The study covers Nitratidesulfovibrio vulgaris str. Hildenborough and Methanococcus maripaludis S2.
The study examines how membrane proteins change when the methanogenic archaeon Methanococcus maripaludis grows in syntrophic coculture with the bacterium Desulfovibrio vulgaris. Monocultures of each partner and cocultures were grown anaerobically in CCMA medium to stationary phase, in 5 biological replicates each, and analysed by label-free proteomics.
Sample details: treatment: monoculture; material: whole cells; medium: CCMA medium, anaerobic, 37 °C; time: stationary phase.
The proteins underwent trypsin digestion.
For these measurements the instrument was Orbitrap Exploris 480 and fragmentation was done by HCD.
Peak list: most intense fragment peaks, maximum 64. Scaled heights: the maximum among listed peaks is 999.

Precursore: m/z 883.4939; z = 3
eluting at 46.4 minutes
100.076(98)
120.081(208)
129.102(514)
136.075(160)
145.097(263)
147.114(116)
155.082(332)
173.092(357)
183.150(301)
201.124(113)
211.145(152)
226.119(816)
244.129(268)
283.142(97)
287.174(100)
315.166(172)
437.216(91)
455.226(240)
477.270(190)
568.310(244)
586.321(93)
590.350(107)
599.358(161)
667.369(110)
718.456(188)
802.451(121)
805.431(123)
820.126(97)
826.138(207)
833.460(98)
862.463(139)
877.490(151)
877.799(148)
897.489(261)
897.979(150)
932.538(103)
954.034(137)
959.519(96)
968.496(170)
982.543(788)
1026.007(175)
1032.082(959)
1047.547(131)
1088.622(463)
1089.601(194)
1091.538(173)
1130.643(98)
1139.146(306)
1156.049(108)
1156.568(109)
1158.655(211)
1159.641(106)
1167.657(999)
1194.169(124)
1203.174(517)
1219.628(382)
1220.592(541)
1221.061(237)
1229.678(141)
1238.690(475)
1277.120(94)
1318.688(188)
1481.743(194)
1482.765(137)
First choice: ATAAGTIVGIALKYVGDDVDKISKDK
Confidence in the match: very high, 99%
Modifications: none | Chemical formula: C117H198N30O39 | Calculated monoisotopic mass: 2647.4432 Da | Precursor error: +6.3 ppm | Intensity explained: 72% | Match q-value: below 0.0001 | From protein: S-layer protein (slp, Q6M088) | Organism: Methanococcus maripaludis | Neutral mass: 2647.460 Da | Order taken from the database: A1-T2, A11-L12, G16-D18, V19-D20, S23-K24
Annotation: 129.102 -> y1-H2O; 136.075 -> immonium Y; 145.097 -> a2; 147.114 -> y1; 155.082 -> b2-H2O; 173.092 -> b2; 201.124 -> IS internal; 226.119 -> b3-H2O; 244.129 -> b3; 287.174 -> a4; 315.166 -> b4; 455.226 -> b6-H2O; 477.270 -> y4; 568.310 -> b7-H2O; 586.321 -> b7; 590.350 -> y5; 667.369 -> b8-H2O; 718.456 -> y6; 802.451 -> y23 3+; 805.431 -> y14 2+; 877.490 -> precursor-H2O 3+; 897.489 -> y16 2+; 932.538 -> y8; 954.034 -> y17 2+; 982.543 -> y18 2+; 1032.082 -> y19 2+; 1088.622 -> y20 2+; 1130.643 -> y21-NH3 2+; 1139.146 -> y21 2+; 1158.655 -> y22-H2O 2+; 1167.657 -> y22 2+; 1194.169 -> b24 2+; 1203.174 -> y23 2+; 1219.628 -> y11; 1229.678 -> y24-H2O 2+; 1238.690 -> y24 2+; 1318.688 -> y12; 1481.743 -> y13